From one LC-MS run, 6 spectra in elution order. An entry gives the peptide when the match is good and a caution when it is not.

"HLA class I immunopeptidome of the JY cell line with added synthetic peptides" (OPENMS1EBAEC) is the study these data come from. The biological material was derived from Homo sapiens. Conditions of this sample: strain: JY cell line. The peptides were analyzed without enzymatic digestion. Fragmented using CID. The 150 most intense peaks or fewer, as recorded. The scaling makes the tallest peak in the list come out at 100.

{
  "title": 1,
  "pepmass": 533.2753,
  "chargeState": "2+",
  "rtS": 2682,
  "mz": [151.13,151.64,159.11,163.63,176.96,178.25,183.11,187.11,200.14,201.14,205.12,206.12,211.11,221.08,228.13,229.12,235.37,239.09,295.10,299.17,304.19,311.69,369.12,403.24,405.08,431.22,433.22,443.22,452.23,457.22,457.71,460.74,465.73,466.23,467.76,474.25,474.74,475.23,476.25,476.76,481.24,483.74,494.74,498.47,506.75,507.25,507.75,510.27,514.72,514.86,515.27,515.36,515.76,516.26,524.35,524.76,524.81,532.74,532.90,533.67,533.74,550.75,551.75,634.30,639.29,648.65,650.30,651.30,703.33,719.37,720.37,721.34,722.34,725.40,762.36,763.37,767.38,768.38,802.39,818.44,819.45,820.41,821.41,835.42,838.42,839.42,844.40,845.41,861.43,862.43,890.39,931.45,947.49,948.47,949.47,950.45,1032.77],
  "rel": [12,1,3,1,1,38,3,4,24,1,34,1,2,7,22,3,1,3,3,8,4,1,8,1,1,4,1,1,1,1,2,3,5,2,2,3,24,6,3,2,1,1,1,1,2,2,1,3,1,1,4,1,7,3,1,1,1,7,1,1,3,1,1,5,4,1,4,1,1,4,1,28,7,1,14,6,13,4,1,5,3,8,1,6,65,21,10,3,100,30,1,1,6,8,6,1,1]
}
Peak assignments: none made
Proposed peptide: not identified

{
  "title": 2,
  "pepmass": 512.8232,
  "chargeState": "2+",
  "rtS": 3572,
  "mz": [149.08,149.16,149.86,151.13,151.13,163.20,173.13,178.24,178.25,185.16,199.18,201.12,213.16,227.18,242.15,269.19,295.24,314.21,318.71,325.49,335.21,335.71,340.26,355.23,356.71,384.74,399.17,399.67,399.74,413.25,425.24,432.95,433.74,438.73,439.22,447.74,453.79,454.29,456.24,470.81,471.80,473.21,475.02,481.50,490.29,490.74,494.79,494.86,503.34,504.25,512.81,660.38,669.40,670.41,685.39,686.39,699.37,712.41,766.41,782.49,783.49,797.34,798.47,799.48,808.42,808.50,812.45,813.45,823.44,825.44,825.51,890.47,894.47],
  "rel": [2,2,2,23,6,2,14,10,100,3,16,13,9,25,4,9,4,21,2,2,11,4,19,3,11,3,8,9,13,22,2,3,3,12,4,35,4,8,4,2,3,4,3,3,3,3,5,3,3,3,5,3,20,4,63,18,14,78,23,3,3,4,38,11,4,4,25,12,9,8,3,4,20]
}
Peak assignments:
y3 +PVV: 314.21
y7: 685.39
y8 +I: 798.47
b2 +LL: 227.18
b3 +I: 340.26
b8: 808.50
a2: 199.18
y7+i: 686.39
y8+i: 799.48
Proposed peptide: LLIAVNSPVV
Confidence: 70%
Other contenders: another sequence or form (30%)

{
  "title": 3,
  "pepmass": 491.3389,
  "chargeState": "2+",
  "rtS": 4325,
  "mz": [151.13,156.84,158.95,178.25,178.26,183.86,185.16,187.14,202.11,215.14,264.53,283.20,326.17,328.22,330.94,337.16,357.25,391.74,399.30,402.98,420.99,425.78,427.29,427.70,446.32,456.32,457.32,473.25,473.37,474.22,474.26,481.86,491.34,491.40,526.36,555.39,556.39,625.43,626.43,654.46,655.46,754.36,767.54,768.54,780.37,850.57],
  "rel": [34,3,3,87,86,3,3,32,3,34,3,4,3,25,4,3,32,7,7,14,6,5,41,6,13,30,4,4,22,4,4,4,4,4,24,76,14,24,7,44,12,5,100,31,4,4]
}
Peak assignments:
y3 +PKL: 357.25
y4 +V: 456.32
y5 +V: 555.39
y6 +V: 654.46
y7 +L: 767.54
b2 +TL: 215.14
b3 +L: 328.22
b4 +V: 427.29
b5 +V: 526.36
b6 +V: 625.43
b8 +PK: 850.57
a2: 187.14
a4: 399.30
y4+i: 457.32
y5+i: 556.39
b6+i: 626.43
y6+i: 655.46
y7+i: 768.54
Proposed peptide: TLLVVVPKL
Confidence: 98%
Monoisotopic mass: 980.6634 Da
Precursor error: -0.2 ppm
Taxon: Homo sapiens
Order not shown by the fragments: T1-L2, P7-K8

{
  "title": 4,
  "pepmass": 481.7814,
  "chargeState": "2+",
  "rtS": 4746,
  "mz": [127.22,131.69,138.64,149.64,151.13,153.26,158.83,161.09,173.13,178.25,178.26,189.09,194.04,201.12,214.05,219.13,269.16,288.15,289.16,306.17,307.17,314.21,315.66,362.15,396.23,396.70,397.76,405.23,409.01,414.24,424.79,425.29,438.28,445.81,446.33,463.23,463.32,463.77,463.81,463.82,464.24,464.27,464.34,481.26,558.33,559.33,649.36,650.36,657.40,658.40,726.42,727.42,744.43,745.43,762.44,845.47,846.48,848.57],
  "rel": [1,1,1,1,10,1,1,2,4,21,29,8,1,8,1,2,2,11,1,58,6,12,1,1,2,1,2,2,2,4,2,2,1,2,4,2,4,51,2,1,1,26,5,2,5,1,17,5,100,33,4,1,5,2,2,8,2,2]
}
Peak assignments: none made
Proposed peptide: unidentified
Seems to contain ions of: TVLPFVSTV (2+, m/z 481.78): b2 201.12, y2 219.13, y3 306.17, b3 314.21, y4 405.23, b5 558.33, y6 649.36, b6 657.40, b7 744.43, y7 762.44, b8 845.47

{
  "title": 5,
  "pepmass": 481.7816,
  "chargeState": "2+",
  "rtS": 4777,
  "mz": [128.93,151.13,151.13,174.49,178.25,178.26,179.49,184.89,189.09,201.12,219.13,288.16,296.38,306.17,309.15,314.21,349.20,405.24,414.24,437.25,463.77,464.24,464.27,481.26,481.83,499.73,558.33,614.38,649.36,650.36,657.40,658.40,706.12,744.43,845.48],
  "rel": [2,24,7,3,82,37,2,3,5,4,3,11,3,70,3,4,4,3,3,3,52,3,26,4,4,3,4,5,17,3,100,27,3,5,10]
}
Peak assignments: none made
Proposed peptide: none found

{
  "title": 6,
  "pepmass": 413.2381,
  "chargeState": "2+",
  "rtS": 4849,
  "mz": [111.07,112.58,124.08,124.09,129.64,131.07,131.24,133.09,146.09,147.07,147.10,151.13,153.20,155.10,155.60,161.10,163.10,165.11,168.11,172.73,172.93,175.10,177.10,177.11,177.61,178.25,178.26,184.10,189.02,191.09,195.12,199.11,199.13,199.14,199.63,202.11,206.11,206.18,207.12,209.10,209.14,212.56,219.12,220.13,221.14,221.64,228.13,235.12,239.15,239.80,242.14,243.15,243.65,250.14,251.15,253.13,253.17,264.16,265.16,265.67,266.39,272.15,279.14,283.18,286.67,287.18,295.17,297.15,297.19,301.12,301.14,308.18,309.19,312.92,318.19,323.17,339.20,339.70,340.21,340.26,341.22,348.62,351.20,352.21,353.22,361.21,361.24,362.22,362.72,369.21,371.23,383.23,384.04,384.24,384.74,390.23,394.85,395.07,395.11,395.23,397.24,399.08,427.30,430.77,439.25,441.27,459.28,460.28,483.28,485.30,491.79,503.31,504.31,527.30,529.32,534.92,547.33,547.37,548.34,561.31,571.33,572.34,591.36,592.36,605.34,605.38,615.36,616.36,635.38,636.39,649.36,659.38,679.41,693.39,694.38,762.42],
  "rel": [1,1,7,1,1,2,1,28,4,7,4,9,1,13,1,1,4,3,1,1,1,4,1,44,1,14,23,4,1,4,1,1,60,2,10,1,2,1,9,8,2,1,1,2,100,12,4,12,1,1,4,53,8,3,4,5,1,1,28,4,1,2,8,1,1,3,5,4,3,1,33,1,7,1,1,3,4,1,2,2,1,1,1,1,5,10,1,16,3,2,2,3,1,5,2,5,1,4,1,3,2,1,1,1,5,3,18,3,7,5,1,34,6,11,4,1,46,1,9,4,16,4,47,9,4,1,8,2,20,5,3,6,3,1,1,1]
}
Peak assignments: none made
Proposed peptide: no peptide assigned